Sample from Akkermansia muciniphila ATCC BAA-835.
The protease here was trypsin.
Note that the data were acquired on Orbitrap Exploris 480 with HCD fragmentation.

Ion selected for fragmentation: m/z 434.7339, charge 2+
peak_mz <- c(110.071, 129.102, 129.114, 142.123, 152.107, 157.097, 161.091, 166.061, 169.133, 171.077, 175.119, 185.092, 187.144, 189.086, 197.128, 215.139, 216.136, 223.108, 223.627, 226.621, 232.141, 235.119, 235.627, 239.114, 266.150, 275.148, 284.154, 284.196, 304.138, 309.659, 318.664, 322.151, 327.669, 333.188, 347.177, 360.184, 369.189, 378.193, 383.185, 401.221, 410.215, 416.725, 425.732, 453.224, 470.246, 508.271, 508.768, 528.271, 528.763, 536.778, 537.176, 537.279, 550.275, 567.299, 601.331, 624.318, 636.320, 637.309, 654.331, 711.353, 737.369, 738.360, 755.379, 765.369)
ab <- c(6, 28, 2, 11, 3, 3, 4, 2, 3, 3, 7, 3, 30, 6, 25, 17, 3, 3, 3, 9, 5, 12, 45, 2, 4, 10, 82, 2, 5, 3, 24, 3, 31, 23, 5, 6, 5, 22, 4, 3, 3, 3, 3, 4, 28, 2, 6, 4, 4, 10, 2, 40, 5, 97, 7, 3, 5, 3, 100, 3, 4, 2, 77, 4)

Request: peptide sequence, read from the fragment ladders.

The 2+ precursor at m/z 434.7339 corresponds to a neutral mass of 867.453 Da.

The y series goes from the C-terminus, and its starting value is water plus a proton (19.018):
y1 175.119: +156.101 = R
y2 232.141: +57.022 = G
y3 333.188: +101.047 = T
y4 470.246: +137.058 = H
y5 567.299: +97.053 = P
y6 654.331: +87.032 = S
y7 755.379: +101.048 = T
What remains between the final y ion and the whole peptide (MH+)? 113.08 = L/I

The matched peptide is ITSPHTGR, calculated mass 867.456 Da. The mass differences alone cannot distinguish L from I.

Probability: 99%
Identified fragments:
* 175.119 = y1
* 232.141 = y2
* 333.188 = y3
* 470.246 = y4
* 235.627 = y4²⁺
* 567.299 = y5
* 284.154 = y5²⁺
* 654.331 = y6
* 327.669 = y6²⁺
* 755.379 = y7
* 378.193 = y7²⁺
* 215.139 = b2
* 453.224 = y4-NH3
* 226.621 = y4-H2O²⁺
* 550.275 = y5-NH3
* 275.148 = y5-H2O²⁺
* 636.320 = y6-H2O
* 637.309 = y6-NH3
* 318.664 = y6-H2O²⁺
* 737.369 = y7-H2O
* 369.189 = y7-H2O²⁺
* 197.128 = b2-H2O
* 187.144 = a2
* 425.732 = precursor-H2O²⁺
* 157.097 = int SP-CO
* 161.091 = int TS-CO
* 171.077 = int TS-H2O
* 185.092 = int SP
* 189.086 = int TS
* 235.119 = int PH
* 239.114 = int HT
* 304.138 = int SPH-H2O
* 322.151 = int SPH
* 110.071 = imm(H)
* 129.114 = imm(R)